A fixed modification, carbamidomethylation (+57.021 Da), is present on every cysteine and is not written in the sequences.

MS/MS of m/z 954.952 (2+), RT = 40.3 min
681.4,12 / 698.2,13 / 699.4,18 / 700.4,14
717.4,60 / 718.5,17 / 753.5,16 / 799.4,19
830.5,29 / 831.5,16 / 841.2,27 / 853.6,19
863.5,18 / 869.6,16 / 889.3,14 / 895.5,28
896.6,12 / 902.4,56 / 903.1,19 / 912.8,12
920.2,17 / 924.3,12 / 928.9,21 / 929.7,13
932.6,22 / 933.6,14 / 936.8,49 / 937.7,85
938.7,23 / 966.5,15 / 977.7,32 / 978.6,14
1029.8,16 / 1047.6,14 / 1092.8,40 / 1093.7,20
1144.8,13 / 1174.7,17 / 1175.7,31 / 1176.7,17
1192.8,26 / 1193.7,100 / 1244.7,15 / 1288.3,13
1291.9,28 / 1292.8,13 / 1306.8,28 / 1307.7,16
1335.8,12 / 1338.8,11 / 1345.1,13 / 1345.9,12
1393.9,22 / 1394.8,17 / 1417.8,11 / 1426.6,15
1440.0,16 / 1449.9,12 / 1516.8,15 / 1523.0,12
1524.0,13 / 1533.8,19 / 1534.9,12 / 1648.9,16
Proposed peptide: NGTNESLTDFLNQVDNK - 0.99
Modifications: none; Explained intensity: 48%; Cleavages seen: 11 of 16; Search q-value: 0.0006; Protein: Triosephosphate isomerase (tpiA, Q6MSF2); Location: 13-29; Peptide ends: one end was not made by the enzyme; Stretches of unproven order: N1-G2, T3-N4, N12-V14, N16-K17
Assignments:
| m/z | ion |
|---|---|
| 699.4 | b7-NH3 |
| 717.4 | y6 |
| 718.5 | y6 M+1 |
| 799.4 | b8-H2O |
| 830.5 | y7 |
| 831.5 | y7 M+1 |
| 869.6 | y15^2 |
| 932.6 | b9 |
| 933.6 | b9 M+1 |
| 977.7 | y8 |
| 978.6 | y8 M+1 |
| 1092.8 | y9 |
| 1093.7 | y9 M+1 |
| 1174.7 | b11-H2O |
| 1175.7 | b11-NH3 or y10-H2O |
| 1192.8 | b11 |
| 1193.7 | y10 |
| 1306.8 | y11 |
| 1307.7 | y11 M+1 |
| 1393.9 | y12 |
| 1394.8 | y12 M+1 |
| 1417.8 | b13-NH3 |
| 1516.8 | b14-NH3 |
| 1523.0 | y13 |
| 1524.0 | y13 M+1 |
| 1533.8 | b14 |
| 1534.9 | b14 M+1 |
| 1648.9 | b15 |

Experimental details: Organisms in this study: Mycoplasmoides genitalium G37 and Mycoplasma mycoides subsp. capri str. GM12. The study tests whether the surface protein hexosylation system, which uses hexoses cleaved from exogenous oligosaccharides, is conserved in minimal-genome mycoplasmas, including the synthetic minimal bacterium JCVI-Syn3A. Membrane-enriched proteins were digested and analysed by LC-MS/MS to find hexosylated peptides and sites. Sample details: strain: JCVI-Syn3A; material: membrane-enriched cell fraction; genotype: synthetic minimal genome; medium: SP4 medium with 3 mg/mL maltose; time: stationary phase; extract: trypsin/Lys-C digest, C18 cleanup. Proteins were subjected to digestion with trypsin. For these measurements the instrument was LTQ Orbitrap Velos Pro. Expect fragment mass errors of up to 0.5 m/z.